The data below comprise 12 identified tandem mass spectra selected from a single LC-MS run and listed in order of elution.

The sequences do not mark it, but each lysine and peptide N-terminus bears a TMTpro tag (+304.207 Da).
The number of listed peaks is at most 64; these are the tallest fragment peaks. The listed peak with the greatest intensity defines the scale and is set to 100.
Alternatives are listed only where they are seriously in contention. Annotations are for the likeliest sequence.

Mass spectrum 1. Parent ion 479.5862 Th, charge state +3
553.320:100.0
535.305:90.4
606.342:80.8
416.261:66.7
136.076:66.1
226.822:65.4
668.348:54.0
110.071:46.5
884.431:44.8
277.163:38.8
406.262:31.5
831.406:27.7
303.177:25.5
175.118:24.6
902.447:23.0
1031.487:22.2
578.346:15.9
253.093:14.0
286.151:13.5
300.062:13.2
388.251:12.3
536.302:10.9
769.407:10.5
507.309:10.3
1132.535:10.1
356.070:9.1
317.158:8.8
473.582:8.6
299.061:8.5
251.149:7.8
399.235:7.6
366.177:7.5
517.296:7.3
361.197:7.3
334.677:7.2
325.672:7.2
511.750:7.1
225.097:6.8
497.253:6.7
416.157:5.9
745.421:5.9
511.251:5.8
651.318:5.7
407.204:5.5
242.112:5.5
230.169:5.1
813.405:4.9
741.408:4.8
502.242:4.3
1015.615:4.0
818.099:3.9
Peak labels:
ion	m/z
y4	553.320
b2	535.305
b3	606.342
y3	416.261
Y immonium	136.076
y5	668.348
H immonium	110.071
b5	884.431
y4(2+)	277.163
b1	406.262
y6	831.406
y2	303.177
y1	175.118
y7	902.447
y8	1031.487
a3	578.346
internal-DH	253.093
y2-NH3	286.151
b4	769.407
a2	507.309
precursor-H2O(3+)	473.582
internal-HL	251.149
y3-NH3	399.235
internal-DHL	366.177
b2-H2O	517.296
y5(2+)	334.677
y5-H2O(2+)	325.672
b6(2+) M+1	511.750
internal-DH-CO	225.097
internal-YDH	416.157
b6(2+)	511.251
y5-NH3	651.318
y6-H2O(2+)	407.204
y6-H2O	813.405
a4	741.408
b6-H2O(2+)	502.242
Peptide candidates: {"TEAYDHLQR": 0.99}
Mods: only the fixed ones | Calculated monoisotopic mass: 1435.7380 Da | Source protein: ABC transporter ATP-binding protein (Bd1529, Q6MMU4) | Location: 111-119 | Organism: Bdellovibrio bacteriovorus | Order taken from the database: none

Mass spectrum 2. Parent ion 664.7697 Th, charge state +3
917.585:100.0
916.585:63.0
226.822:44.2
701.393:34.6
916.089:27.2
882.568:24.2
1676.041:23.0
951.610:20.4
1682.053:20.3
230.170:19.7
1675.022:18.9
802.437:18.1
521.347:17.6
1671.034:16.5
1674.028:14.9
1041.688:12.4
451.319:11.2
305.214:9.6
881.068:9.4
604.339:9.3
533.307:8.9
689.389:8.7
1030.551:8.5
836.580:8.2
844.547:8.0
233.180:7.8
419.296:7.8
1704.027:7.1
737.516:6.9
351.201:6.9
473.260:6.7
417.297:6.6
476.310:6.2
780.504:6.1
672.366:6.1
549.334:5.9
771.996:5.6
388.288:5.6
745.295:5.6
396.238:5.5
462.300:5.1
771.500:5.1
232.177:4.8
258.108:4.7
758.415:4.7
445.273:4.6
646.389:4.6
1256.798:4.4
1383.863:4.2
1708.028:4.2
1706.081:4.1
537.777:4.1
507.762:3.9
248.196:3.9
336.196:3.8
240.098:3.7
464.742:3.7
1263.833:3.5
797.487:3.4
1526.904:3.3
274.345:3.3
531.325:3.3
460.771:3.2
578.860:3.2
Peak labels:
ion	m/z
b3	951.610
y4(2+)	521.347
y4	1041.688
y1	451.319
tag ion	305.214
b2	836.580
b1	737.516
b3(2+)	476.310
b6(2+) M+1	771.996
b6(2+)	771.500
y5(2+)	578.860
Peptide candidates: {"KVDSAKK": 0.85, "other": 0.15}
Mods: only the fixed ones | Calculated monoisotopic mass: 1991.2885 Da | Source protein: Large ribosomal subunit protein uL1 (rplA, Q6MJ04) | Location: 12-18 | Organism: Bdellovibrio bacteriovorus | Order taken from the database: S4-K6

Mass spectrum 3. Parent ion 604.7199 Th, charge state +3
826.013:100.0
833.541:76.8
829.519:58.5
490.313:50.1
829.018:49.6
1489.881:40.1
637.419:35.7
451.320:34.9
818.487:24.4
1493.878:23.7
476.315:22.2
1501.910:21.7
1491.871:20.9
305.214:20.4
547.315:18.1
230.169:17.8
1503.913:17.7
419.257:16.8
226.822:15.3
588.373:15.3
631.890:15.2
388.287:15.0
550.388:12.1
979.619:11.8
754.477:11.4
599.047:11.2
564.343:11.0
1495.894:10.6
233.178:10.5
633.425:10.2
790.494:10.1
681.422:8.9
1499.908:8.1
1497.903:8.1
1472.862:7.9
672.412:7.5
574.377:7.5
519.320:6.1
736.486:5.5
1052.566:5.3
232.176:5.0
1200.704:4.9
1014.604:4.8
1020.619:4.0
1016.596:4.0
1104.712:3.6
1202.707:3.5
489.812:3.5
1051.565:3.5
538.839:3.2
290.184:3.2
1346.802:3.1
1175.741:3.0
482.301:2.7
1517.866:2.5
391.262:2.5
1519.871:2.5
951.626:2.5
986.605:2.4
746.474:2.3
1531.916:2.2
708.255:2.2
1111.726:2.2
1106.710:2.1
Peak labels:
ion	m/z
y5	833.541
b3(2+)	490.313
y3	637.419
y1	451.320
tag ion	305.214
b2	547.315
b1	419.257
b5(2+)	588.373
b6(2+)	631.890
y2	550.388
b3	979.619
precursor-NH3(3+)	599.047
y6(2+)	633.425
b7(2+)	681.422
b7-H2O(2+)	672.412
a2	519.320
y4	736.486
b4(2+)	538.839
b5	1175.741
a1	391.262
a3	951.626
Peptide candidates: {"NQKPVSVK": 0.99}
Mods: only the fixed ones | Calculated monoisotopic mass: 1811.1451 Da | Source protein: Uncharacterized protein (Bd3499, Q6MHP1) | Location: 84-91 | Organism: Bdellovibrio bacteriovorus | Order taken from the database: none

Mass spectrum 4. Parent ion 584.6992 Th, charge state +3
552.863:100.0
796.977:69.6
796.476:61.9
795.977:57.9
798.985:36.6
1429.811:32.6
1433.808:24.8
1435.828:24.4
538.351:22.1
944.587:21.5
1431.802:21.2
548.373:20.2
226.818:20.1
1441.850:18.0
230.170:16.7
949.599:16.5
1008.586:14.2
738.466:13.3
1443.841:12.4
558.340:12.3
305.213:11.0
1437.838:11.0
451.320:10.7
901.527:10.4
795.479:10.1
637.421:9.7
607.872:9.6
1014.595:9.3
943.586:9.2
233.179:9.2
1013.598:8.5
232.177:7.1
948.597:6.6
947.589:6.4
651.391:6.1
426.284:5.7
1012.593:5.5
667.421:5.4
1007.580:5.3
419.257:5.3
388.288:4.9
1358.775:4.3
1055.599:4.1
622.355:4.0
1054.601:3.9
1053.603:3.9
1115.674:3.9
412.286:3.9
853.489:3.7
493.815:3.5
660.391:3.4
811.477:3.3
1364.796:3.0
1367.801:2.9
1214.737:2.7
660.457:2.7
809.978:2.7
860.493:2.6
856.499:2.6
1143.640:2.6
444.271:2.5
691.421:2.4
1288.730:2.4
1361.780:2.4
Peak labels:
ion	m/z
y2	538.351
y4	738.466
b4(2+)	558.340
tag ion	305.213
y1	451.320
y5	901.527
y3	637.421
b5(2+)	607.872
b6(2+)	651.391
b2(2+)	426.284
y6(2+)	667.421
b1	419.257
b4	1115.674
b5	1214.737
Peptide candidates: {"NKYTVSK": 0.90}
Mods: only the fixed ones | Calculated monoisotopic mass: 1751.0763 Da | Source protein: diguanylate cyclase (Bd1434, Q6MN29) | Location: 394-400 | Organism: Bdellovibrio bacteriovorus | Order taken from the database: none

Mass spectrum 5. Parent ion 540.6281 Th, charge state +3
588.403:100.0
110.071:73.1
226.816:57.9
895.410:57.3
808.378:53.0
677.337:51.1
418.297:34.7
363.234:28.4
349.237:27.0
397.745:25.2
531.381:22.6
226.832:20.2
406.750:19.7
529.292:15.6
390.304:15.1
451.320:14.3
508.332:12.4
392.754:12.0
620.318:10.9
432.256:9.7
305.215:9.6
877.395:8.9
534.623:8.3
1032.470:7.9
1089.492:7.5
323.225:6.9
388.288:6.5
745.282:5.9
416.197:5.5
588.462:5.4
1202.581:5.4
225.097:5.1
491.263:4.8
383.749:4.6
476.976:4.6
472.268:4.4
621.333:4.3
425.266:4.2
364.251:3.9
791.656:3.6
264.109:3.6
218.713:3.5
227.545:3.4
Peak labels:
ion	m/z
b3	588.403
H immonium	110.071
y9	895.410
y8	808.378
y7	677.337
b1	418.297
b4(2+)	363.234
b5-H2O(2+)	397.745
b2	531.381
b5(2+)	406.750
b8(2+)	529.292
a1	390.304
y6	620.318
y4	432.256
tag ion	305.215
y9-H2O	877.395
precursor-H2O(3+)	534.623
y10	1032.470
y11	1089.492
y12	1202.581
internal-HS	225.097
b6(2+)	472.268
Peptide candidates: {"LLGHSMGGMVASR": 0.99}
Mods: only the fixed ones | Calculated monoisotopic mass: 1618.8608 Da | Source protein: Probable hydrolytic enzyme (Bd0873, Q6MPI1) | Location: 145-157 | Organism: Bdellovibrio bacteriovorus | Order taken from the database: V10-R13

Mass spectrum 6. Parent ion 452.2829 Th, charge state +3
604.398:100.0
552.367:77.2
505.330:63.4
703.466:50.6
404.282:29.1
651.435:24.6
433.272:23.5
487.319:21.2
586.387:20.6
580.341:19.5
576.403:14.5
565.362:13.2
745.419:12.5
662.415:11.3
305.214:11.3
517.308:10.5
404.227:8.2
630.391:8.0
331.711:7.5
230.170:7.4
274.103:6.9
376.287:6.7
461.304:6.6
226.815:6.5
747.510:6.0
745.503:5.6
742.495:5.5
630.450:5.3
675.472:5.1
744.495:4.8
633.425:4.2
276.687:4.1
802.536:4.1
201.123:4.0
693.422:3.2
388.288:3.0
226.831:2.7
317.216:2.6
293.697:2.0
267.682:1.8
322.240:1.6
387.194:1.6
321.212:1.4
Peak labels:
ion	m/z
b1	433.272
b2	580.341
y3	565.362
y4	662.415
tag ion	305.214
y4(2+)	331.711
b3	693.422
Peptide candidates: {"QFLPGGK": 0.90}
Mods: only the fixed ones | Calculated monoisotopic mass: 1353.8266 Da | Order taken from the database: G5-K7
Likely interfering peptide: VTVVVTK/3 at m/z 451.97, with b2 505.330, y2 552.367, b3 604.398, y3 651.435, b4 703.466, b5 802.536

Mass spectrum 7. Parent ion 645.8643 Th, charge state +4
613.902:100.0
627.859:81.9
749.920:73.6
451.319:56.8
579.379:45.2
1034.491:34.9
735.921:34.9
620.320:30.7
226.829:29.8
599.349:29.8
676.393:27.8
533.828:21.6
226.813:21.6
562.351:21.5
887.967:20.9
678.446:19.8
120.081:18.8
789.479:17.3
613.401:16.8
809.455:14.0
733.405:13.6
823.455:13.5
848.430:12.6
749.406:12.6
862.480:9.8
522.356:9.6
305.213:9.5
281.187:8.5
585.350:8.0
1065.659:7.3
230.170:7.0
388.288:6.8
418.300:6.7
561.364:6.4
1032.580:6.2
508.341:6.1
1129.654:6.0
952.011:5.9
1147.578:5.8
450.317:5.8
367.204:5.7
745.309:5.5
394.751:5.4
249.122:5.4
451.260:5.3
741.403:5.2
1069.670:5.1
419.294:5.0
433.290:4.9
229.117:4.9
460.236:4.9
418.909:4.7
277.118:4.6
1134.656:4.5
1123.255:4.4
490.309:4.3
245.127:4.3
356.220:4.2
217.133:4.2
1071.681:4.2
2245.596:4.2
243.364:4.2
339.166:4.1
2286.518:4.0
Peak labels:
ion	m/z
b6(2+)	627.859
b8(2+)	749.920
y1	451.319
y2	579.379
b5(2+)	599.349
b4(2+)	533.828
y2-NH3	562.351
b10(2+)	887.967
y3	678.446
F immonium	120.081
y4-NH3	789.479
b9(2+)	823.455
tag ion	305.213
y2-H2O	561.364
b11(2+)	952.011
internal-FE-CO	249.122
b8-NH3(2+)	741.403
b2(2+)	433.290
internal-FE	277.118
b3(2+)	490.309
internal-PF	245.127
internal-PF-CO	217.133
Peptide candidates: {"QKNSMGPFFEQVQK": 0.99}
Mods: only the fixed ones | Calculated monoisotopic mass: 2579.4352 Da | Source protein: Protein translocase subunit SecA (secA, Q6MR29) | Location: 732-745 | Organism: Bdellovibrio bacteriovorus | Order taken from the database: Q1-K2, P7-F8

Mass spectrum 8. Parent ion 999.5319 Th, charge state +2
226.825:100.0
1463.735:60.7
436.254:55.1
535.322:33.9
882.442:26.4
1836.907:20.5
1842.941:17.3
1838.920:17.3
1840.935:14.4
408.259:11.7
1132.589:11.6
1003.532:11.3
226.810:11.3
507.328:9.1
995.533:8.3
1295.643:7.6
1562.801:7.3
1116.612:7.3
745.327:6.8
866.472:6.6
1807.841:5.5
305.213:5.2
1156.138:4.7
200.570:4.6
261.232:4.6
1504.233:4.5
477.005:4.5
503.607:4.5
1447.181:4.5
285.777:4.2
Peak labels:
ion	m/z
y12	1463.735
b1	436.254
b2	535.322
y7	882.442
a1	408.259
y9	1132.589
b6	1003.532
a2	507.328
y8	995.533
y10	1295.643
y13	1562.801
b7	1116.612
b5	866.472
tag ion	305.213
Peptide candidates: {"MVPAYHLPQAYTFR": 0.90}
Mods: only the fixed ones | Calculated monoisotopic mass: 1997.0518 Da | Source protein: Long-chain-fatty-acid--CoA ligase (fadD, Q6MM42) | Location: 174-187 | Organism: Bdellovibrio bacteriovorus | Order taken from the database: P3-A4, P8-R14

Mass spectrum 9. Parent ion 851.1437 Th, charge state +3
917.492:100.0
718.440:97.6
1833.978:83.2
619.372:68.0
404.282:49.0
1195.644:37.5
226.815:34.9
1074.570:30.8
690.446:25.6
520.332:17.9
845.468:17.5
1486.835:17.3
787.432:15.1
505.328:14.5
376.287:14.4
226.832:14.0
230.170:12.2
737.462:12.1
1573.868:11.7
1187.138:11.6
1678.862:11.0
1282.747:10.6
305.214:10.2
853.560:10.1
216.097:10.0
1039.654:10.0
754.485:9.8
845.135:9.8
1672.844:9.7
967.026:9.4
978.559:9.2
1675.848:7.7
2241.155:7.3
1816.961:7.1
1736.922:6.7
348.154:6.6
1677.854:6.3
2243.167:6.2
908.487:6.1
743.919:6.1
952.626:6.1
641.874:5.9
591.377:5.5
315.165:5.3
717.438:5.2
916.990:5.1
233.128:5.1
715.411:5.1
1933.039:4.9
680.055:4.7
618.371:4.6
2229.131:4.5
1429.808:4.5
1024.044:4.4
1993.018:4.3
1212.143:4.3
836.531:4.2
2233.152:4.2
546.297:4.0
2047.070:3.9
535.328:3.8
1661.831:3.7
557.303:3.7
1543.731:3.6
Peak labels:
ion	m/z
y13(2+)	917.492
b4	718.440
y13	1833.978
b3	619.372
b1	404.282
y16(2+)	1074.570
a4	690.446
y6(2+)	520.332
precursor-NH3(3+)	845.468
y10	1486.835
y11(2+)	787.432
b2	505.328
a1	376.287
y3-NH3	737.462
y11	1573.868
y8	1282.747
tag ion	305.214
y4	853.560
internal-TN	216.097
y6	1039.654
y3	754.485
precursor-H2O(3+)	845.135
y14(2+)	967.026
b6	978.559
y13-NH3	1816.961
y12	1736.922
internal-PYS	348.154
y13-H2O(2+)	908.487
y10(2+)	743.919
y5	952.626
y8(2+)	641.874
a3	591.377
internal-TNV	315.165
y9(2+)	715.411
y14	1933.039
y9	1429.808
y15(2+)	1024.044
y4-NH3	836.531
y15	2047.070
Peptide candidates: {"VTNVPYSGFNESVVFKR": 0.99}
Mods: only the fixed ones | Calculated monoisotopic mass: 2550.4092 Da | Source protein: Putative inactivated Zn-dependent peptidase, PMBA ortholog (pmbA, Q6MPA0) | Location: 140-156 | Organism: Bdellovibrio bacteriovorus | Order taken from the database: N10-E11, F15-R17

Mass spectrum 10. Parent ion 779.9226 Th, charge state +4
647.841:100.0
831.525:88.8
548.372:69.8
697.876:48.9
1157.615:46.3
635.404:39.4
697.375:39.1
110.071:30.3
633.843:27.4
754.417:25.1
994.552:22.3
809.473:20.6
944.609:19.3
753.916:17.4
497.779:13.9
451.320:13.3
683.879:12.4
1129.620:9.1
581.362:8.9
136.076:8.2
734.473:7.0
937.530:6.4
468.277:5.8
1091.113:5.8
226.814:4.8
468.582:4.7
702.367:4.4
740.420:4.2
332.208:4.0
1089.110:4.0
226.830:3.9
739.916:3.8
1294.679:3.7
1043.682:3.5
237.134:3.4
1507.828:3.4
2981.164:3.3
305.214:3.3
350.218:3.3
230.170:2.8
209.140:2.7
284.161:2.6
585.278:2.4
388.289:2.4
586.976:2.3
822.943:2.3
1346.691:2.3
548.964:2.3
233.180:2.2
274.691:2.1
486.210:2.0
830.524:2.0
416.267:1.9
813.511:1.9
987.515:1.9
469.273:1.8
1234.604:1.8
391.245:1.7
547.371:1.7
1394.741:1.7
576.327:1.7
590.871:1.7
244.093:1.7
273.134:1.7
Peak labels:
ion	m/z
y2	548.372
y3	635.404
H immonium	110.071
y1	451.320
b11(3+)	468.582
b11(2+)	702.367
b3(2+)	332.208
tag ion	305.214
b14(3+)	586.976
b13(2+)	822.943
b13(3+)	548.964
y2(2+)	274.691
b16(2+)	987.515
b9(2+)	576.327
Peptide candidates: {"RTTGGGAVFHDLQNTNFTFLSPK": 0.90}
Mods: only the fixed ones | Calculated monoisotopic mass: 3115.6700 Da | Source protein: Lipoate-protein ligase A (lplA, P60809) | Location: 71-93 | Organism: Bdellovibrio bacteriovorus | Order taken from the database: R1-T3, G4-F9, H10-D11, L12-Q13, T15-N16, F17-L20
Likely interfering peptide: YLLDQGYHVIPVSPK/3 at m/z 779.79, with b2 581.362, y4 734.473, b4 809.473, y5 831.525, b5 937.530, y6 944.609, b6 994.552, y7 1043.682, b7 1157.615, b8 1294.679

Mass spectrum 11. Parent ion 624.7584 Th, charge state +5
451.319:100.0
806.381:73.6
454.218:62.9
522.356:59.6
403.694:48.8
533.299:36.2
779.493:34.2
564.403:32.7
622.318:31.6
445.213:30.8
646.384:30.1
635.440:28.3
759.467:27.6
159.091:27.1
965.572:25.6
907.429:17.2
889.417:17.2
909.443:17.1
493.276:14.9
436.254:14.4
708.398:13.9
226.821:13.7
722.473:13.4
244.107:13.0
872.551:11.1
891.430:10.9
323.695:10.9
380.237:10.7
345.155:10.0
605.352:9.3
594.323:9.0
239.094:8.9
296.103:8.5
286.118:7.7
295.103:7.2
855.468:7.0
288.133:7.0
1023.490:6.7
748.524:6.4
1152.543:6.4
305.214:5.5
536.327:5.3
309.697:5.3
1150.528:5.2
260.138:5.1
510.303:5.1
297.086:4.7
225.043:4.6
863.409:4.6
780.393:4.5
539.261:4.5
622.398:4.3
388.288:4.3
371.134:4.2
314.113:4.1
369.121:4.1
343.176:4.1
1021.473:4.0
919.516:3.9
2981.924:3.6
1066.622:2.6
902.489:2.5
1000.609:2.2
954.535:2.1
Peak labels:
ion	m/z
y1	451.319
b2	533.299
y2	564.403
b3	646.384
y3	635.440
b4	759.467
b5	872.551
y4	748.524
tag ion	305.214
b6	1000.609
Peptide candidates: {"NNILLQAGTSTLAQANQSNQLALK": 0.90}
Mods: only the fixed ones | Calculated monoisotopic mass: 3118.7596 Da | Order taken from the database: N1-N2, A7-Q20
Likely interfering peptide: MGEWTWGVTAK/3 at m/z 625.34, with b2 493.276, y2 522.356, b3 622.318, y4 722.473, y5 779.493, b5 909.443, y6 965.572, y7 1066.622, b7 1152.543

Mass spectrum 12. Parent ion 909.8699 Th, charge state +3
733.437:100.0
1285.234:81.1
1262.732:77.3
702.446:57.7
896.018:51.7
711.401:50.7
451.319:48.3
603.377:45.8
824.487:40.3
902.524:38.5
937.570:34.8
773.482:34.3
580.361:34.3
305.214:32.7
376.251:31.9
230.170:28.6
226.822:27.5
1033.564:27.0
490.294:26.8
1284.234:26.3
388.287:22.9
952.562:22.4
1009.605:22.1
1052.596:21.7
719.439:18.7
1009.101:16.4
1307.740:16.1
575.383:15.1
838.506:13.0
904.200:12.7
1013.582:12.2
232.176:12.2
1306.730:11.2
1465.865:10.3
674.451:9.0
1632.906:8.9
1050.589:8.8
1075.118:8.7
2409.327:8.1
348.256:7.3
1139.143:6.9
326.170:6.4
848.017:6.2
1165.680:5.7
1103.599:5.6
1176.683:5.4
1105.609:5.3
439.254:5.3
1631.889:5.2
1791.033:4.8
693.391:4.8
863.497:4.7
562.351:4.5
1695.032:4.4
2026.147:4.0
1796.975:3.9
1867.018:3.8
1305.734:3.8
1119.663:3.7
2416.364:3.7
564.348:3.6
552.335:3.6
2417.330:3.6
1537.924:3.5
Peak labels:
ion	m/z
b8(2+)	733.437
y8	1262.732
b4	702.446
b11(2+)	896.018
y3	711.401
y1	451.319
b3	603.377
y4	824.487
b6	902.524
y5	937.570
b5	773.482
y2	580.361
tag ion	305.214
b1	376.251
b7	1033.564
b2	490.294
b12(2+)	952.562
b13(2+) M+1	1009.605
y6	1052.596
b13(2+)	1009.101
a3	575.383
b10(2+)	838.506
precursor-NH3(3+)	904.200
y12(2+)	1013.582
b8	1465.865
a4	674.451
a1	348.256
b15(2+)	1139.143
internal-PLD	326.170
y9(2+)	848.017
y7	1165.680
y15(2+)	1176.683
internal-PLDI	439.254
b11	1791.033
y3-H2O	693.391
y2-H2O	562.351
y9	1695.032
y12	2026.147
y14(2+)	1119.663
internal-MK	564.348
internal-PLDIL	552.335
Peptide candidates: {"ANLVAEMKPLDILMEK": 0.99}
Mods: only the fixed ones | Calculated monoisotopic mass: 2726.5896 Da | Source protein: Poxvirus G6 (Bd3605, Q6MHE4) | Location: 316-331 | Organism: Bdellovibrio bacteriovorus | Order taken from the database: none

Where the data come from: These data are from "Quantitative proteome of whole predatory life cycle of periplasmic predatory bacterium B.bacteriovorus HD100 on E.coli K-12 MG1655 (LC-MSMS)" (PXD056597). The sample derives from Bdellovibrio bacteriovorus HD100. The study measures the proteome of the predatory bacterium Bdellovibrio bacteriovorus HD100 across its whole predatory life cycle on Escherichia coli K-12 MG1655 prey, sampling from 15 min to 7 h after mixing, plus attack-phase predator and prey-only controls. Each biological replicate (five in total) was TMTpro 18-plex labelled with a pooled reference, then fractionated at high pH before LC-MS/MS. Proteolysis was carried out with trypsin. The mass spectrometer was Orbitrap Fusion Lumos.